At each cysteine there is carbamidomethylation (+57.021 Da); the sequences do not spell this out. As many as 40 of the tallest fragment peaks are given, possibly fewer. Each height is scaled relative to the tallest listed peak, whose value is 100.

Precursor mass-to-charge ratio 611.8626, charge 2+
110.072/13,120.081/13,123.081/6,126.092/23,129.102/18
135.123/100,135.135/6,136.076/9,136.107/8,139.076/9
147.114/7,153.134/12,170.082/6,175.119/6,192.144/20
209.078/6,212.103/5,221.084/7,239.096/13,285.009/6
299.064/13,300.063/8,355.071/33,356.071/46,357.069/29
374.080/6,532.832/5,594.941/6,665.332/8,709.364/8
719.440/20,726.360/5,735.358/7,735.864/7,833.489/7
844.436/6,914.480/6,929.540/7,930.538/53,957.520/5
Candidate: TGK[Label:13C(6)]PNPDQLLK[Label:13C(6)] [almost certain]
Calculated mass: 1221.7120 Da
Mass error: -1.1 ppm
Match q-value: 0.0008
Measured neutral mass: 1221.711 Da
Order not fixed by the main ion series: T1-G2, P6-Q8
Fragment assignments:
y1+ 153.134
y6+ 719.440
y7+ 833.489
y8+ 930.538
y9++ 532.832
b8+ 844.436
b9+ 957.520
y1-H2O+ 135.123
y1-NH3+ 136.107
internal-PNPDQL 665.332

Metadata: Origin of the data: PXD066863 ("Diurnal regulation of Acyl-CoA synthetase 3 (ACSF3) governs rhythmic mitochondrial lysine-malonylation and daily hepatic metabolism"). The sample derives from Mus musculus. The sample: material: liver; genotype: Acsf3 knockdown (sh-Acsf3); time: 21 hour; extract: anti-malonyl-lysine antibody enrichment; spike-in: heavy SILAC liver reference mix. Cleavage enzyme: trypsin. Mass spectrometer: Orbitrap Exploris 480. Fragmentation method: HCD.